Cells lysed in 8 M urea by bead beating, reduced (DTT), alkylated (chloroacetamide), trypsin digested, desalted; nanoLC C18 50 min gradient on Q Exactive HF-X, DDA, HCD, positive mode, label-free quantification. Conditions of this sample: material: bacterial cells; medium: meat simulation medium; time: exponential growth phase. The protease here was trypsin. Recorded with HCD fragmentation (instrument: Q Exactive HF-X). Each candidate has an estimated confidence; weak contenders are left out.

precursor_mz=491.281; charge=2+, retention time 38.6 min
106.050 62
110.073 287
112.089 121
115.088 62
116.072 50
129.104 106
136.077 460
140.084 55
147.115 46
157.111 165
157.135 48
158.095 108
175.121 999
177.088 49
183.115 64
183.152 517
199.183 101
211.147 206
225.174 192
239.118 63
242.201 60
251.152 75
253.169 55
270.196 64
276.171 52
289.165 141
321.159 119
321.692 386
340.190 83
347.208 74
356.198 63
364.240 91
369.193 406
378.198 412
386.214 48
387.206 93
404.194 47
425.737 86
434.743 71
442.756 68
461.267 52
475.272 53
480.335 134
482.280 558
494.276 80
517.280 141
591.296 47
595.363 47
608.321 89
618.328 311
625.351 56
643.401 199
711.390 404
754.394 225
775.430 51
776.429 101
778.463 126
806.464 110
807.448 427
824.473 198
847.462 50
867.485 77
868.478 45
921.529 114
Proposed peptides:
1. ILHTIDGGR, probability 0.99
Modifications: none; Formula: C42H72N14O13; Explained intensity: 48%; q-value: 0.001; Neutral mass: 980.547 Da; Cleavage: one end was not made by the enzyme
Ion assignments: 110.07 H immonium | 112.09 R-NH3 immonium | 157.11 y1-H2O | 158.10 y1-NH3 | 175.12 y1 | 199.18 a2 | 239.12 internal HT | 251.15 internal LH | 289.17 y3 | 347.21 b6(2+) | 364.24 b3 | 369.19 y7-H2O(2+) | 378.20 y7(2+) | 404.19 y4 | 425.74 y8-H2O(2+) | 434.74 y8(2+) | 482.28 prec-H2O(2+) | 517.28 y5 | 618.33 y6 | 807.45 b8 | 868.48 y8